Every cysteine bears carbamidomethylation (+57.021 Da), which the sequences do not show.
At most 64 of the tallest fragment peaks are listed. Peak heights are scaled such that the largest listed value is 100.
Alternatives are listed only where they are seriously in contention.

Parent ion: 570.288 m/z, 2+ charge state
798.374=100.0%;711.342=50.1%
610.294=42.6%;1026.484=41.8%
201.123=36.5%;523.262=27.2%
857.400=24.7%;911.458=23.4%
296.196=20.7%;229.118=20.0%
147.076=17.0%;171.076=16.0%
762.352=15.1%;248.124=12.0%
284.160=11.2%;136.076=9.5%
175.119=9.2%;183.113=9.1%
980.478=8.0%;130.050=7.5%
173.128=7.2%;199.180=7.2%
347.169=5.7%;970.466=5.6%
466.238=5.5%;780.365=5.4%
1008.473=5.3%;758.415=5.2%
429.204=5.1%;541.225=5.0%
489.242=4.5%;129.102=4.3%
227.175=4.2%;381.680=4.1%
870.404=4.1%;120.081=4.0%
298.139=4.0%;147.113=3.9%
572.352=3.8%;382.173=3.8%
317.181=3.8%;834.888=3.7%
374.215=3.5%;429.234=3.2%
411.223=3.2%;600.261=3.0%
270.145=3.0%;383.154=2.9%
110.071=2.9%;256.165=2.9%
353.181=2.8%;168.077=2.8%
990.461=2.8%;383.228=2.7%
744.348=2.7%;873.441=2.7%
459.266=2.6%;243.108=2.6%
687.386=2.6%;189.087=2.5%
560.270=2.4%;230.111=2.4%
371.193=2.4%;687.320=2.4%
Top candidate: IS(+27.99)ISTSGGSFR (0.85)
Mods: formylation on S2
Molecular formula: C48H78N14O18
Share of listed intensity explained: 60%
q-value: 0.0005
Protein: Keratin, type II cytoskeletal 5 (KRT5, P13647)
Organism: Homo sapiens
Observed mass: 1138.561 Da
Residues the ladder does not order: G8-F10
Peak annotations: imm(F) = 120.081; int ST-18 = 171.076; y1 = 175.119; int ST = 189.087; a2 = 201.123; b2 = 229.118; y7-18^2 = 347.169; b4-18 = 411.223; b4 = 429.234; y4 = 466.238; y5 = 523.262; y6 = 610.294; y7 = 711.342; y8-18 = 780.365; y8 = 798.374; y9 = 911.458; y10-18 = 1008.473; y10 = 1026.484

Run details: The sample was obtained from Homo sapiens. Experimental condition: material: laser-microdissected glomeruli from FFPE kidney allograft biopsy. Digestion was done with trypsin. The measurements were made on Orbitrap Fusion Lumos.